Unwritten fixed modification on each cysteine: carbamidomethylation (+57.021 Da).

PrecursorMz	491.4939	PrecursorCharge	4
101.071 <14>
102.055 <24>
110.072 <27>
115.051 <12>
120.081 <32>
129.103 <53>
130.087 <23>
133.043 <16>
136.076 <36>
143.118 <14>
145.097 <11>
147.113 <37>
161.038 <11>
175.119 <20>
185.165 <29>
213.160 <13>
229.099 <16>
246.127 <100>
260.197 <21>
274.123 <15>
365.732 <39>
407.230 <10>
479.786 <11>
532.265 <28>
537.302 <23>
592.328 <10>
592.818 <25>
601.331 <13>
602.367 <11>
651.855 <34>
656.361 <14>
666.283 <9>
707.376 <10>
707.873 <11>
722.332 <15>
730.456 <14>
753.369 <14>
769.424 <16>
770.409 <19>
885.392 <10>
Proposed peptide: CIGGGSETQDLDKRGELK
How sure: confident, 99%
Theoretical neutral mass: 1961.9477 Da | Precursor mass error: -0.6 ppm | Explained intensity: 60% | Bond coverage: 9 of 17 | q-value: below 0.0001 | Stretches of unproven order: C1-I2, G3-E7, L11-D12, R14-E16
Explained peaks: 101.071: imm. Q; 102.055: imm. E; 115.051: int(GG); 129.103: y1-18; 130.087: y1-17; 133.043: a1; 147.113: y1; 246.127: a2; 260.197: y2; 274.123: b2; 365.732: y6^2+; 479.786: y8^2+; 537.302: y9^2+; 592.328: y10-18^2+; 592.818: y10-17^2+; 601.331: y10^2+; 602.367: y5; 651.855: y11^2+; 707.376: y12-18^2+; 707.873: y12-18^2+ isotope; 730.456: y6

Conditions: Sample origin: Dreissena rostriformis bugensis. Experimental condition: material: digestive gland. enzyme=trypsin. Instrument for these spectra: Q Exactive HF-X.